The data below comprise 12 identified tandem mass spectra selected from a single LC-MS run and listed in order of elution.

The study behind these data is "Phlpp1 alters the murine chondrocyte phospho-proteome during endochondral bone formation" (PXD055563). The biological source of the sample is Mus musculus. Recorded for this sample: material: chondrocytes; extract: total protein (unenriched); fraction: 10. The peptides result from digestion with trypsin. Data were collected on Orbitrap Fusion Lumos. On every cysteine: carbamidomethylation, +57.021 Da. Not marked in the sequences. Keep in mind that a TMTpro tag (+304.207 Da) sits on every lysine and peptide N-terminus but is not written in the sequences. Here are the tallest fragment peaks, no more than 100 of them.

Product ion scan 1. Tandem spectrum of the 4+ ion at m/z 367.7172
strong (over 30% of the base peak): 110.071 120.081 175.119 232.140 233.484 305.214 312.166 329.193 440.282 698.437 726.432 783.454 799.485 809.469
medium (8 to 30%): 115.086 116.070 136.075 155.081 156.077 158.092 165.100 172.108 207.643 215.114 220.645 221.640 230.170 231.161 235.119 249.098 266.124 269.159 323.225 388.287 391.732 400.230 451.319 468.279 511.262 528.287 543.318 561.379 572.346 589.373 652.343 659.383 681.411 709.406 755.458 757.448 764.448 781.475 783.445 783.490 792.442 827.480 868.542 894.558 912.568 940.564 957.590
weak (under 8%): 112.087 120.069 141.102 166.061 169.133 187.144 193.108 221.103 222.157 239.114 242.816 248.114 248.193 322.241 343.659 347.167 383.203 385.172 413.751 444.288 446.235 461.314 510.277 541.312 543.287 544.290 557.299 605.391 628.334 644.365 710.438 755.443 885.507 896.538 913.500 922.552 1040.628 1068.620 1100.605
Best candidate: RQHTLQAPGR 99%
Precursor error: +0.4 ppm
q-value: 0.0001
Species: Mus musculus
Precursor neutral mass: 1466.840 Da
Labelled peaks:
* 175.12 = y1
* 232.14 = y2
* 329.19 = y3
* 165.10 = y3(2+)
* 400.23 = y4
* 528.29 = y5
* 461.31 = b1
* 231.16 = b1(2+)
* 589.37 = b2
* 726.43 = b3
* 242.82 = b3(3+)
* 827.48 = b4
* 940.56 = b5
* 1068.62 = b6
* 158.09 = y1-17
* 215.11 = y2-17
* 312.17 = y3-17
* 383.20 = y4-17
* 511.26 = y5-17
* 572.35 = b2-17
* 709.41 = b3-17
* 809.47 = b4-18
* 922.55 = b5-18
* 561.38 = a2
* 698.44 = a3
* 799.49 = a4
* 912.57 = a5
* 1040.63 = a6
* 155.08 = PG internal
* 221.10 = HT-18 internal
* 239.11 = HT internal
* 266.12 = QH internal
* 110.07 = imm(H)
* 112.09 = imm(R-17)
* 305.21 = intact tag

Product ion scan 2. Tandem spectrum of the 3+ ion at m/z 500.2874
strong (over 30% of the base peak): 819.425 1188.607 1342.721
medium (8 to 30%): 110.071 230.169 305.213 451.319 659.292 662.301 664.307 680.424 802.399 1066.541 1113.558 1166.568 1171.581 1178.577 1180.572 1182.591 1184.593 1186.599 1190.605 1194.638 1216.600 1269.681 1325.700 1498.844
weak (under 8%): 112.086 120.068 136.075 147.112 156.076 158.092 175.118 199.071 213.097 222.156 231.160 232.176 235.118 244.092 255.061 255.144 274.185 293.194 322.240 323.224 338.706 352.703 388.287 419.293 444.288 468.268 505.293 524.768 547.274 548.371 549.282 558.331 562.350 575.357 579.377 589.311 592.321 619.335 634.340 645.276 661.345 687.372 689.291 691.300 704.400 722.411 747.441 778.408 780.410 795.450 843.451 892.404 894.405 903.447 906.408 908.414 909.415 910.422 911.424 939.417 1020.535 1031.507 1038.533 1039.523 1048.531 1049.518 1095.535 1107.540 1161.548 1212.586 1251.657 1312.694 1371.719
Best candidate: RNEDTQK 99%
Precursor error: +0.5 ppm
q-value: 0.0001
Species: Mus musculus
Precursor neutral mass: 1497.840 Da
Labelled peaks:
* 451.32 = y1
* 579.38 = y2
* 680.42 = y3
* 795.45 = y4
* 1038.53 = y6
* 231.16 = b1(2+)
* 575.36 = b2
* 704.40 = b3
* 352.70 = b3(2+)
* 819.43 = b4
* 1048.53 = b6
* 524.77 = b6(2+)
* 562.35 = y2-17
* 558.33 = b2-17
* 687.37 = b3-17
* 802.40 = b4-17
* 903.45 = b5-17
* 1031.51 = b6-17
* 1020.54 = a6
* 1498.84 = p
* 112.09 = imm(R-17)
* 305.21 = intact tag

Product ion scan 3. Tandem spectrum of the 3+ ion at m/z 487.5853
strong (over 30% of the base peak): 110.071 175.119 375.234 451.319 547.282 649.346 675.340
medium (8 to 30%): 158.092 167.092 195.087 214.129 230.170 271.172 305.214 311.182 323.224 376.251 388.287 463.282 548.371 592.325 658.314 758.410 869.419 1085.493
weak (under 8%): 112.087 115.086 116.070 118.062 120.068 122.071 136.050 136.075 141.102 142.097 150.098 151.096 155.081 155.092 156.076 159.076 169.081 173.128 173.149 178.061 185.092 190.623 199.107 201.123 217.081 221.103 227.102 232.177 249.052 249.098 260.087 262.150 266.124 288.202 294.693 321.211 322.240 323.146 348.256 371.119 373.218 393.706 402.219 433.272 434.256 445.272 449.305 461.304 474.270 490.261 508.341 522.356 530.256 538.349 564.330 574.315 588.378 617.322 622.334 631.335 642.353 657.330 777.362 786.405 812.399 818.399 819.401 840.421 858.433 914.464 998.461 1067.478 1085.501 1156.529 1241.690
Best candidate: ASEGHQGDSLR 99%
Precursor error: +0.0 ppm
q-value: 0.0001
Species: Mus musculus
Precursor neutral mass: 1459.734 Da
Labelled peaks:
* 175.12 = y1
* 288.20 = y2
* 375.23 = y3
* 490.26 = y4
* 547.28 = y5
* 675.34 = y6
* 812.40 = y7
* 869.42 = y8
* 998.46 = y9
* 1085.50 = y10
* 376.25 = b1
* 463.28 = b2
* 592.33 = b3
* 649.35 = b4
* 786.41 = b5
* 393.71 = b5(2+)
* 914.46 = b6
* 158.09 = y1-17
* 271.17 = y2-17
* 530.26 = y5-17
* 657.33 = y6-18
* 658.31 = y6-17
* 1067.48 = y10-18
* 445.27 = b2-18
* 574.32 = b3-18
* 631.34 = b4-18
* 348.26 = a1
* 564.33 = a3
* 758.41 = a5
* 167.09 = GH-28 internal
* 173.13 = SL-28 internal
* 195.09 = GH internal
* 201.12 = SL internal
* 217.08 = SE internal
* 260.09 = GDS internal
* 266.12 = HQ internal
* 323.15 = GHQ internal
* 110.07 = imm(H)
* 112.09 = imm(R-17)
* 305.21 = intact tag

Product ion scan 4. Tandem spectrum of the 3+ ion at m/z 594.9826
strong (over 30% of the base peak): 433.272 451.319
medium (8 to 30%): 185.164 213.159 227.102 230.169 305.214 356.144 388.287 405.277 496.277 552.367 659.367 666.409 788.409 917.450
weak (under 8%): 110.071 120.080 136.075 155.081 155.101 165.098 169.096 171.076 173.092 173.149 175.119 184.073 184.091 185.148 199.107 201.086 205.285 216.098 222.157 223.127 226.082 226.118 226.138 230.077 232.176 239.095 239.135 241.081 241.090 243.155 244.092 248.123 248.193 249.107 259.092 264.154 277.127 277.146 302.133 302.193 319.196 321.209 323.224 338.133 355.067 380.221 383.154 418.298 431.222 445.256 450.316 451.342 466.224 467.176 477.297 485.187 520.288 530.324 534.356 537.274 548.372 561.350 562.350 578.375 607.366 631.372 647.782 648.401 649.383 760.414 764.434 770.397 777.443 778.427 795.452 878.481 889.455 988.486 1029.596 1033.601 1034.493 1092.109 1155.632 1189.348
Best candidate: QPEEEAENTK 99%
Precursor error: -1.8 ppm
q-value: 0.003
Species: Mus musculus
Precursor neutral mass: 1781.926 Da
Labelled peaks:
* 451.32 = y1
* 552.37 = y2
* 666.41 = y3
* 795.45 = y4
* 433.27 = b1
* 530.32 = b2
* 659.37 = b3
* 788.41 = b4
* 917.45 = b5
* 988.49 = b6
* 534.36 = y2-18
* 648.40 = y3-18
* 649.38 = y3-17
* 777.44 = y4-18
* 778.43 = y4-17
* 770.40 = b4-18
* 405.28 = a1
* 631.37 = a3
* 760.41 = a4
* 889.46 = a5
* 173.09 = EA-28 internal
* 199.11 = PE-28 internal
* 201.09 = EA internal
* 216.10 = NT internal
* 226.08 = EN-18 internal
* 227.10 = PE internal
* 241.08 = EE-18 internal
* 244.09 = EN internal
* 259.09 = EE internal
* 338.13 = PEE-18 internal
* 356.14 = PEE internal
* 485.19 = PEEE internal
* 305.21 = intact tag

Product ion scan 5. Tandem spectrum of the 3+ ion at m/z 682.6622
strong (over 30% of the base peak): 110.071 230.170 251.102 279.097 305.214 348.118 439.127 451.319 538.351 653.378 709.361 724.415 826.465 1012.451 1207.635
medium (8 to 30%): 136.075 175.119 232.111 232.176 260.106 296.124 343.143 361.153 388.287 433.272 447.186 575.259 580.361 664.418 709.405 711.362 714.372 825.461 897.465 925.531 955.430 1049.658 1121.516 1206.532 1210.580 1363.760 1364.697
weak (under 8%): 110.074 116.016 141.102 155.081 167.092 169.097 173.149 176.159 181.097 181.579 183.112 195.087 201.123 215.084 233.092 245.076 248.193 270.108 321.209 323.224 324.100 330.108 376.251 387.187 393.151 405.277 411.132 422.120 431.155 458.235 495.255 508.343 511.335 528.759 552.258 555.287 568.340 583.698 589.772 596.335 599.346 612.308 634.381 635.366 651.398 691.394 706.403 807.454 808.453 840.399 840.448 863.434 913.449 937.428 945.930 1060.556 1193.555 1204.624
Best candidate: QYDEDGHGMEEK 99%
Precursor error: -0.5 ppm
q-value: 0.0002
Species: Mus musculus
Precursor neutral mass: 2044.965 Da
Labelled peaks:
* 451.32 = y1
* 580.36 = y2
* 709.41 = y3
* 840.45 = y4
* 897.47 = y5
* 433.27 = b1
* 596.34 = b2
* 711.36 = b3
* 840.40 = b4
* 955.43 = b5
* 1012.45 = b6
* 575.26 = b7(2+)
* 1206.53 = b8
* 691.39 = y3-18
* 937.43 = b5-18
* 405.28 = a1
* 568.34 = a2
* 110.07 = imm(H)
* 136.08 = imm(Y)
* 305.21 = intact tag

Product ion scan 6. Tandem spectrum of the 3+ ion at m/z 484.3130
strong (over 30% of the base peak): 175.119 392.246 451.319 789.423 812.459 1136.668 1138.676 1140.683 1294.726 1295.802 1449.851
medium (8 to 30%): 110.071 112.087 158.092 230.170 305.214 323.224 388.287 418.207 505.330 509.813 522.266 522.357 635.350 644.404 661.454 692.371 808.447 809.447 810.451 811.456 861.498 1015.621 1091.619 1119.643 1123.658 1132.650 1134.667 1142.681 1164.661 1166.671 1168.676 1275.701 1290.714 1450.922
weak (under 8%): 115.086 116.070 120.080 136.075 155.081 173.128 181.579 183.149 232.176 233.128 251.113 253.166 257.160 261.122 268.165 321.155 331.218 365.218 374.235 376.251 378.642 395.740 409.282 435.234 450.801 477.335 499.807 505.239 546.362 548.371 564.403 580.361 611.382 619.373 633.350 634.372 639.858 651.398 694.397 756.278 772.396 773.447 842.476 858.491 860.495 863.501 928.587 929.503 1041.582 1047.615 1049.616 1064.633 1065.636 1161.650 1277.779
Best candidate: SIERPLK 90%
Precursor error: +0.5 ppm
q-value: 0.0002
Precursor neutral mass: 1449.917 Da
Labelled peaks:
* 451.32 = y1
* 564.40 = y2
* 661.45 = y3
* 409.28 = y4(2+)
* 392.25 = b1
* 505.33 = b2
* 634.37 = b3
* 395.74 = b4(2+)
* 928.59 = y5-18
* 773.45 = b4-17
* 477.34 = a2
* 1450.92 = p
* 112.09 = imm(R-17)
* 305.21 = intact tag

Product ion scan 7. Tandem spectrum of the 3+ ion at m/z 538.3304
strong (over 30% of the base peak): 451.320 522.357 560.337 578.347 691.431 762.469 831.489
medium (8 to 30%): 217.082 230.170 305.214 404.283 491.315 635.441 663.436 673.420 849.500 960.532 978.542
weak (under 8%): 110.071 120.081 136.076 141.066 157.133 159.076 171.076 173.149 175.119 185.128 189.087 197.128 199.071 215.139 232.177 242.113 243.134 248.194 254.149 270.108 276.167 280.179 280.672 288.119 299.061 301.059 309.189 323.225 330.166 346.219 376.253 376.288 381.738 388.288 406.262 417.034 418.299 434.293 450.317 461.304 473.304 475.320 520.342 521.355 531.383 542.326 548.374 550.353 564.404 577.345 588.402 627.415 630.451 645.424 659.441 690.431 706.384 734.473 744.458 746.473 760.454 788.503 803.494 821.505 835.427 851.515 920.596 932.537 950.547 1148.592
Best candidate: VSSIASELAK 99%
Precursor error: +0.1 ppm
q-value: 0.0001
Species: Mus musculus
Precursor neutral mass: 1611.969 Da
Labelled peaks:
* 451.32 = y1
* 522.36 = y2
* 635.44 = y3
* 851.52 = y5
* 404.28 = b1
* 491.32 = b2
* 578.35 = b3
* 691.43 = b4
* 762.47 = b5
* 849.50 = b6
* 978.54 = b7
* 434.29 = y1-17
* 746.47 = y4-18
* 473.30 = b2-18
* 560.34 = b3-18
* 673.42 = b4-18
* 744.46 = b5-18
* 831.49 = b6-18
* 960.53 = b7-18
* 376.29 = a1
* 550.35 = a3
* 663.44 = a4
* 734.47 = a5
* 821.51 = a6
* 950.55 = a7
* 141.07 = AS-18 internal
* 157.13 = IA-28 internal
* 159.08 = AS internal
* 185.13 = IA internal
* 189.09 = SE-28 internal
* 199.07 = SE-18 internal
* 215.14 = EL-28 internal
* 217.08 = SE internal
* 243.13 = EL internal
* 270.11 = ASE-18 internal
* 288.12 = ASE internal
* 330.17 = SEL internal
* 305.21 = intact tag

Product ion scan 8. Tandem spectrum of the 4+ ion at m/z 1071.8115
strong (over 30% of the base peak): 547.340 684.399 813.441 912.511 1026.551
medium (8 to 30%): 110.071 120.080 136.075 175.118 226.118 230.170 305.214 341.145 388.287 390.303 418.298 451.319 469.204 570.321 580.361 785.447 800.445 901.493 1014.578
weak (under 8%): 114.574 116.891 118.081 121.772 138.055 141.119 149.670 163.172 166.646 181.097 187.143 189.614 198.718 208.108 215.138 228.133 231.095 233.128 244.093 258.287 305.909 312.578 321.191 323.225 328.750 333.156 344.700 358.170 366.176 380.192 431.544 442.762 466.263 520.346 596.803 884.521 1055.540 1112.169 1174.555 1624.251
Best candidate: LEHEVNIQFPDKDDGNQPQDQITITGYEK 90%
Precursor error: +0.0 ppm
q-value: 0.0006
Species: Mus musculus
Precursor neutral mass: 4283.217 Da
Labelled peaks:
* 451.32 = y1
* 580.36 = y2
* 800.45 = y4
* 901.49 = y5
* 1014.58 = y6
* 418.30 = b1
* 547.34 = b2
* 684.40 = b3
* 813.44 = b4
* 912.51 = b5
* 1026.55 = b6
* 570.32 = b7(2+)
* 390.30 = a1
* 785.45 = a4
* 187.14 = IT-28 internal
* 215.14 = IT internal
* 226.12 = QP internal
* 228.13 = NI internal
* 244.09 = QD internal
* 341.15 = PQD internal
* 366.18 = HEV internal
* 469.20 = QPQD internal
* 110.07 = imm(H)
* 120.08 = imm(F)
* 136.08 = imm(Y)
* 305.21 = intact tag

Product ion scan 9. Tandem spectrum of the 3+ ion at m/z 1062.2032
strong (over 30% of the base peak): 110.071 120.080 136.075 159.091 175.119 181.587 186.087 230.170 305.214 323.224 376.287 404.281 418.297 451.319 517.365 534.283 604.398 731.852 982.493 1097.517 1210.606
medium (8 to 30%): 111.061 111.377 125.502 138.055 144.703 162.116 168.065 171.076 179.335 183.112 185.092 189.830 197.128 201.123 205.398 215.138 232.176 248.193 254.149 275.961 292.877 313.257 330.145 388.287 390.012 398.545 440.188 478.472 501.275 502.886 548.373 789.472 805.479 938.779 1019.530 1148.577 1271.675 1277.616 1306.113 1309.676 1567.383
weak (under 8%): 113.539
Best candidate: VLSGQDDEEQGLTAQVLDASSLSFNTR 90%
Precursor error: +0.7 ppm
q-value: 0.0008
Precursor neutral mass: 3183.588 Da
Labelled peaks:
* 175.12 = y1
* 982.49 = y9
* 1097.52 = y10
* 1210.61 = y11
* 1309.68 = y12
* 404.28 = b1
* 517.37 = b2
* 604.40 = b3
* 789.47 = b5
* 1019.53 = b7
* 1148.58 = b8
* 1277.62 = b9
* 376.29 = a1
* 120.08 = imm(F)
* 305.21 = intact tag

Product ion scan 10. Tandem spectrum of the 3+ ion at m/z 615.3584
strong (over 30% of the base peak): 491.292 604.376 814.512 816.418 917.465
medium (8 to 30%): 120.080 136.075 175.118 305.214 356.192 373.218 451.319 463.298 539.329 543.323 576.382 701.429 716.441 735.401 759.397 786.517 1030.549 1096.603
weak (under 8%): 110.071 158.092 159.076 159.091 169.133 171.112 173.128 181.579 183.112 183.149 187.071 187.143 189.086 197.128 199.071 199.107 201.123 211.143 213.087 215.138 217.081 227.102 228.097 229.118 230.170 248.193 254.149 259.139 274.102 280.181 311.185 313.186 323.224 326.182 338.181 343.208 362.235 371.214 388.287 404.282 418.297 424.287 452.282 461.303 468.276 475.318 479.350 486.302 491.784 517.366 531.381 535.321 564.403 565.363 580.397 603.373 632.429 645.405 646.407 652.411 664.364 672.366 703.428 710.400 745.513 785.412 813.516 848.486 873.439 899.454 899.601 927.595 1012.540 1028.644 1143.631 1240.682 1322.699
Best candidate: WLPLITGSEGLPTR 99%
Precursor error: +0.3 ppm
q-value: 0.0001
Species: Mus musculus
Precursor neutral mass: 1843.053 Da
Labelled peaks:
* 175.12 = y1
* 373.22 = y3
* 486.30 = y4
* 543.32 = y5
* 672.37 = y6
* 759.40 = y7
* 816.42 = y8
* 917.47 = y9
* 1030.55 = y10
* 1143.63 = y11
* 1240.68 = y12
* 491.29 = b1
* 604.38 = b2
* 701.43 = b3
* 814.51 = b4
* 927.60 = b5
* 1028.64 = b6
* 158.09 = y1-17
* 259.14 = y2-17
* 356.19 = y3-17
* 899.45 = y9-18
* 1012.54 = y10-18
* 463.30 = a1
* 576.38 = a2
* 786.52 = a4
* 899.60 = a5
* 159.08 = TG internal
* 171.11 = GL internal
* 183.15 = LP-28 internal
* 187.07 = EG internal
* 187.14 = IT-28 internal
* 189.09 = SE-28 internal
* 197.13 = IT-18 internal
* 199.07 = SE-18 internal
* 199.11 = PT internal
* 211.14 = LP internal
* 215.14 = IT internal
* 217.08 = SE internal
* 274.10 = GSE internal
* 159.09 = imm(W)
* 305.21 = intact tag

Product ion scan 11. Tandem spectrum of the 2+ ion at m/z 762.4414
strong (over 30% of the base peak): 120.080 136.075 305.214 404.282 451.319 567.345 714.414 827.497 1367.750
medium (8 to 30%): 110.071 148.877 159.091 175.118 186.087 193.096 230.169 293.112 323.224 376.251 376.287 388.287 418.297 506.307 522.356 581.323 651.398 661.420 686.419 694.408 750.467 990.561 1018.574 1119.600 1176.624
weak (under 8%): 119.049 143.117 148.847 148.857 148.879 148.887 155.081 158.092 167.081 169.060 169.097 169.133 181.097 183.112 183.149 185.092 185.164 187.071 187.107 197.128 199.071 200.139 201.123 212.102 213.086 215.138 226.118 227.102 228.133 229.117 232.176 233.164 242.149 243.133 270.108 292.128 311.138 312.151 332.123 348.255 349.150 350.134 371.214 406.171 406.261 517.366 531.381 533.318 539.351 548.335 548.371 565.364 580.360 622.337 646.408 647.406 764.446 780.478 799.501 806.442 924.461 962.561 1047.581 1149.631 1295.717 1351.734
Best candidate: ATALIEDIFAR 90%
Precursor error: +0.2 ppm
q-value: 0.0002
Species: Mus musculus
Precursor neutral mass: 1522.868 Da
Labelled peaks:
* 175.12 = y1
* 506.31 = y4
* 1047.58 = y9
* 376.25 = b1
* 548.34 = b3
* 661.42 = b4
* 1018.57 = b7
* 158.09 = y1-17
* 348.26 = a1
* 120.08 = imm(F)
* 305.21 = intact tag

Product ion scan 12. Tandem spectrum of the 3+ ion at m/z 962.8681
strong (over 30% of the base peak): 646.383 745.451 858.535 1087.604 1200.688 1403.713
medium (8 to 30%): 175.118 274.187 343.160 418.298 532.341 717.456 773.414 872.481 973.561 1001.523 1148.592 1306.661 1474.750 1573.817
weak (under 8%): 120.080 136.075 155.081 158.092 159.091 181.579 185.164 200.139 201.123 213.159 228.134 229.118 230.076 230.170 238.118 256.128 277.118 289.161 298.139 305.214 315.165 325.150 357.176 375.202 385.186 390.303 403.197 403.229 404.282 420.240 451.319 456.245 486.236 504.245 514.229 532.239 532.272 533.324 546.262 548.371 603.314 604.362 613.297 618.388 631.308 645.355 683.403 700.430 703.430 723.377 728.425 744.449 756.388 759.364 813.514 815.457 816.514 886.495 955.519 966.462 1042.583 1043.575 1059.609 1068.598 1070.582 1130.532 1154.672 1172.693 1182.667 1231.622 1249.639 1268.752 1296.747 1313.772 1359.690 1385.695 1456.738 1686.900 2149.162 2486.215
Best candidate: INNVIDNLIVAPGTFEVQIEEVR 99%
Precursor error: +0.1 ppm
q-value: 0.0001
Species: Mus musculus
Precursor neutral mass: 2885.582 Da
Labelled peaks:
* 175.12 = y1
* 274.19 = y2
* 403.23 = y3
* 532.27 = y4
* 645.36 = y5
* 773.41 = y6
* 872.48 = y7
* 1001.52 = y8
* 1148.59 = y9
* 1249.64 = y10
* 1306.66 = y11
* 1403.71 = y12
* 1474.75 = y13
* 1573.82 = y14
* 1686.90 = y15
* 418.30 = b1
* 532.34 = b2
* 646.38 = b3
* 745.45 = b4
* 858.54 = b5
* 973.56 = b6
* 1087.60 = b7
* 1200.69 = b8
* 1313.77 = b9
* 158.09 = y1-17
* 756.39 = y6-17
* 1231.62 = y10-18
* 1385.70 = y12-18
* 1456.74 = y13-18
* 728.43 = b4-17
* 1070.58 = b7-17
* 1182.67 = b8-18
* 1296.75 = b9-17
* 390.30 = a1
* 618.39 = a3
* 717.46 = a4
* 1059.61 = a7
* 1172.69 = a8
* 155.08 = PG internal
* 185.16 = VI-28 internal
* 200.14 = NL-28 internal
* 201.12 = ID-28 internal
* 213.16 = VI internal
* 228.13 = NL internal
* 229.12 = ID internal
* 230.08 = DN internal
* 238.12 = PGT-18 internal
* 256.13 = PGT internal
* 277.12 = FE internal
* 343.16 = IDN internal
* 357.18 = EVQ internal
* 403.20 = PGTF internal
* 456.25 = IDNL internal
* 504.25 = FEVQ internal
* 532.24 = PGTFE internal
* 631.31 = PGTFEV internal
* 120.08 = imm(F)
* 305.21 = intact tag